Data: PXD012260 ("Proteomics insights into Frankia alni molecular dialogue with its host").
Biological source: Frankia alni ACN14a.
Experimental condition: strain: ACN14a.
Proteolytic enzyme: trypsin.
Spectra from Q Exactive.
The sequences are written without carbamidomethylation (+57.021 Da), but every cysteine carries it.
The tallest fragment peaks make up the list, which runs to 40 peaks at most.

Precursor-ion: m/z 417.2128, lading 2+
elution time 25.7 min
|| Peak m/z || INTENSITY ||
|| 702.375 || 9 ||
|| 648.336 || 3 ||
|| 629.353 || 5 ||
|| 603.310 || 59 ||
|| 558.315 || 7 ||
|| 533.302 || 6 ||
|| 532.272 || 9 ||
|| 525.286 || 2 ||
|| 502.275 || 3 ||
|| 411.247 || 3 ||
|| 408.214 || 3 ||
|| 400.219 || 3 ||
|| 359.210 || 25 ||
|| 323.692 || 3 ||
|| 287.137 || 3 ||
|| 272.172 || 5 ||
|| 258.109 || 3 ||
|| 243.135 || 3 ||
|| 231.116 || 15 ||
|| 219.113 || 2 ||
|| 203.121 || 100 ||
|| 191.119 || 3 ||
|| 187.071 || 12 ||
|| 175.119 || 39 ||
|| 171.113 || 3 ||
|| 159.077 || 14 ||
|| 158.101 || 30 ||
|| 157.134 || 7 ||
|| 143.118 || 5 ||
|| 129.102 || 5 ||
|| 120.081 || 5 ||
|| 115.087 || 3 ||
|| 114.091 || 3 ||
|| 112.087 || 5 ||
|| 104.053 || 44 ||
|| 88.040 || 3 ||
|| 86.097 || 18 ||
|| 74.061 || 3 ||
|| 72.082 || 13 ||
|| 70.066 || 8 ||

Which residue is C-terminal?
Arginine, R.

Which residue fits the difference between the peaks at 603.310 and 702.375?
Taking the difference yields 99.065, in agreement with valine (V), residue mass 99.068.

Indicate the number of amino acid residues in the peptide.
7 residues long.

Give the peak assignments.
{"175.119": "y1", "532.272": "y4", "603.310": "y5", "702.375": "y6", "231.116": "b2", "287.137": "y2-NH3", "400.219": "y3-NH3", "203.121": "a2", "143.118": "int VA-CO", "159.077": "int AD-CO", "171.113": "int VA", "187.071": "int AD", "243.135": "int LE", "72.082": "immonium V", "86.097": "immonium L/I", "88.040": "immonium D", "104.053": "immonium M", "112.087": "immonium R-NH3"}

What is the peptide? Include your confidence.
MVADLER, good, 90% or MVADIER, speculative, 10%

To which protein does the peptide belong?
Phosphate-specific transport system accessory protein PhoU (phoU, Q0RS34), residues 86 to 92 (other genes whose proteins hold it: 1).

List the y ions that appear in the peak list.
y1, y4, y5 and y6.

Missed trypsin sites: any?
None present.

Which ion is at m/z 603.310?
The peak at m/z 603.310 belongs to y5, i.e. the last 5 residues (ADLER), charge 1+.